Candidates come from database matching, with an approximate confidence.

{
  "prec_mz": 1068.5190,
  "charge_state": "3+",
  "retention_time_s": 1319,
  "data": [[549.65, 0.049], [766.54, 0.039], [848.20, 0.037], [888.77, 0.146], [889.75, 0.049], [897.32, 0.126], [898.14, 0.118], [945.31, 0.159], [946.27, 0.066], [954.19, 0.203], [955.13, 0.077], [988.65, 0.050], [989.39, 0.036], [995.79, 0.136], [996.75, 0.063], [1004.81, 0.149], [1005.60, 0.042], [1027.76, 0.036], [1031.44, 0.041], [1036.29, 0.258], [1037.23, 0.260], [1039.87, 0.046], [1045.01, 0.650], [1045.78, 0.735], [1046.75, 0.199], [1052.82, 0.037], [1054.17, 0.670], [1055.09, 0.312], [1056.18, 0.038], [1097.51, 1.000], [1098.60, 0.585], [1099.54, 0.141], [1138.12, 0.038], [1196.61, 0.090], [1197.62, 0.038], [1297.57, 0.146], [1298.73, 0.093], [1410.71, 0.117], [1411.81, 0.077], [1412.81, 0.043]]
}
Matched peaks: 766.54 y6; 1097.51 y9; 1196.61 y10; 1297.57 y11; 1410.71 y12; 897.32 b17++; 954.19 b18++; 1054.17 b20++; 1138.12 b22++; 1045.01 b20-H2O++; 1004.81 b19++ or y18++; 1098.60 y9 iso1; 1197.62 y10 iso1; 1298.73 y11 iso1; 1411.81 y12 iso1
Candidate: M[Oxidation]RETAEAYLGGTVNNAVITVPAYFNDSQR [90%]
Mods: oxidation on M1
Calculated mass: 3202.5353 Da
Matched intensity: 56%
Bonds covered: 6 of 28
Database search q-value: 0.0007
Source protein: Heat shock protein 70 (LEL_06357, A0A168GMA8)
Precursor neutral mass: 3202.535 Da
Residues the ladder does not order: M1-V17, P21-A22, F24-R29

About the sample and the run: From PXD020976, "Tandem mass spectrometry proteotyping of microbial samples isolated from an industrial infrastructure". Cell pellets lysed in LDS buffer with bead-beating, short SDS-PAGE migration, in-gel trypsin digestion, nanoLC C18 gradient, LTQ-Orbitrap XL MS/MS. The peptides come from proteins digested with trypsin. MS2 resolution: low (0.5 m/z tolerance).